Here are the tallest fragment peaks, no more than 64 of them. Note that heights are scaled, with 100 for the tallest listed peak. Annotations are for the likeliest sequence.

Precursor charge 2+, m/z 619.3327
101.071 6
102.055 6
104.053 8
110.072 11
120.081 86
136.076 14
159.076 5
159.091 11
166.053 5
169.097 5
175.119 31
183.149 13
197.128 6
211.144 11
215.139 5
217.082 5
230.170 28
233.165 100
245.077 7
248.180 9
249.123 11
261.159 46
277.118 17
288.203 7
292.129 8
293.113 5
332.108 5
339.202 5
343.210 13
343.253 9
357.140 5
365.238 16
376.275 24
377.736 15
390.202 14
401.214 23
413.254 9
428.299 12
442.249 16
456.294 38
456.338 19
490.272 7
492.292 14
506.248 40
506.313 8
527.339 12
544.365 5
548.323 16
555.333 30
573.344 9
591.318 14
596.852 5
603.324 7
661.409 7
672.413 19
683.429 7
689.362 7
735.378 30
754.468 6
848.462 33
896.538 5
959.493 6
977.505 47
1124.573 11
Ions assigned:
y1: 175.119
y2: 288.203
y4: 492.292
y6: 735.378
y7: 848.462
y8: 977.505
y9: 1124.573
b2: 261.159
b3: 390.202
y5-17: 603.324
y8-18: 959.493
a2: 233.165
FE-28 internal: 249.123
FE internal: 277.118
Q immonium: 101.071
E immonium: 102.055
F immonium: 120.081
First choice: LFELDQGFLR - 0.99
Modifications: none
Theoretical neutral mass: 1236.6503 Da
Mass error: +0.5 ppm
Share of listed intensity explained: 46%
Bond coverage: 7 of 9
Measured neutral mass: 1236.651 Da

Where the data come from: The material is from Oceanidesulfovibrio marinus. The sample: run type: fraction series; strain: CS1; material: cells. Proteolysis: trypsin. The peptide ions were fragmented by HCD; the mass spectrometer was Q Exactive Plus.